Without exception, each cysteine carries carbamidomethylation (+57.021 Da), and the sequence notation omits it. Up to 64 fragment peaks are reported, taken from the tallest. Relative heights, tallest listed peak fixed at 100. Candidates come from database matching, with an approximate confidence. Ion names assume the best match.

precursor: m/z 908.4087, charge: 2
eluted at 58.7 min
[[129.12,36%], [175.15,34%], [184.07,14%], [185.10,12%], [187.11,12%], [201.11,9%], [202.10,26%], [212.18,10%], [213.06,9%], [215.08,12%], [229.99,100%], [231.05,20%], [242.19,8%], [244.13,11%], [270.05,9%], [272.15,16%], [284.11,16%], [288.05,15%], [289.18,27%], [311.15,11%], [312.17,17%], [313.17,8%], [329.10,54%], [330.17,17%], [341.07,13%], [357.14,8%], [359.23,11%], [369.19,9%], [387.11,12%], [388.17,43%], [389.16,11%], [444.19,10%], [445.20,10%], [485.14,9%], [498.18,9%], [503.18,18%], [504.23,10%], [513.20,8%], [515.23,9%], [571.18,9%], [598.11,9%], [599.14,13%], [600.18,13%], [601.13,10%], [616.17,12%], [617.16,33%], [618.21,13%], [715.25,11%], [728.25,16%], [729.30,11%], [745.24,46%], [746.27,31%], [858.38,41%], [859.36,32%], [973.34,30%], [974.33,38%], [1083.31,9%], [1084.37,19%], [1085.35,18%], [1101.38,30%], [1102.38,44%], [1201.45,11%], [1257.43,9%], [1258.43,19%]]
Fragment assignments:
175.15: y1 +R
289.18: y2 +N
388.17: y3 +V
503.18: y4 +D
617.16: y5 +N
745.24: y6 +Q
858.38: y7 +I
973.34: y8 +D
1101.38: y9 +Q
1257.43: y11 +GV
229.99: b2 +ND
329.10: b3 +V
444.19: b4 +D
616.17: b6 +DG
715.25: b7 +V
485.14: y4-18
728.25: y6-17
311.15: b3-18
598.11: b6-18
599.14: b6-17
202.10: a2
389.16: y3 iso1
618.21: y5 iso1
Candidates, best first:
* NDVDDGVQDIQNDVNR, probability 99%
Mods: none; Molecular formula: C71H114N24O32; Mass error: -0.1 ppm; Bonds covered: 14 of 15; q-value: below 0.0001; Neutral mass: 1814.803 Da

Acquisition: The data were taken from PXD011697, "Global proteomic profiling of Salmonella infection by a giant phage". The sample was obtained from Salmonella phage SPN3US. Conditions of this sample: material: cells; medium: M9CA medium with glucose. Proteins were subjected to digestion with trypsin. Instrument of acquisition: Orbitrap Fusion Lumos. MS2 resolution: low (0.5 m/z tolerance).